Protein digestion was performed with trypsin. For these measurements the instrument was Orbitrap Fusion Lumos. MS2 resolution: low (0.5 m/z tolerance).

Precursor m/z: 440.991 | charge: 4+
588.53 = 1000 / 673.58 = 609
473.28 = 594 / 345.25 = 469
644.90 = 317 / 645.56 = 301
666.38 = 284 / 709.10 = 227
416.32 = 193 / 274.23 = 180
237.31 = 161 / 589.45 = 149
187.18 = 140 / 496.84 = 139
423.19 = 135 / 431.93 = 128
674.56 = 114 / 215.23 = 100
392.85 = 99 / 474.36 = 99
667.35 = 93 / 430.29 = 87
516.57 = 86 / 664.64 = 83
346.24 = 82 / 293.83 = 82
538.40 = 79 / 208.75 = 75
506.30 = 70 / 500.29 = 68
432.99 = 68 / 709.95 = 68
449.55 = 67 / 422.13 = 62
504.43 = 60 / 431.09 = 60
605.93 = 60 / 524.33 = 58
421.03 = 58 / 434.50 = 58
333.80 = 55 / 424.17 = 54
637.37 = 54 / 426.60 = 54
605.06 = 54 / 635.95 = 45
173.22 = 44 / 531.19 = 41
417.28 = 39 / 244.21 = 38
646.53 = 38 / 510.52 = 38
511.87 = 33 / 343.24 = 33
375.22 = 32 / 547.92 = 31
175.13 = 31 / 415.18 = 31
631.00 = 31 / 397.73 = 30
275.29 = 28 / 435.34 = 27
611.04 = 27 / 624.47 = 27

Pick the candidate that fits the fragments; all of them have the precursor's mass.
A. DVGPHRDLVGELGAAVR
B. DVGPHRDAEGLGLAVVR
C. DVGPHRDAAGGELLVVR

A, peptide DVGPHRDLVGELGAAVR.

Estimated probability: 99%
Assigned peaks: 175.13 y1, 187.18 a2, 215.23 b2, 237.31 y5++, 244.21 a3, 274.23 y2, 293.83 y6++, 345.25 y3, 392.85 b11+++, 416.32 y4, 417.28 y4 M+1, 430.29 b12+++, 473.28 y5, 474.36 y5 M+1, 496.84 b15+++, 506.30 b5, 516.57 y15+++, 588.53 b11++, 644.90 b12++, 673.58 b13++, 709.10 b14++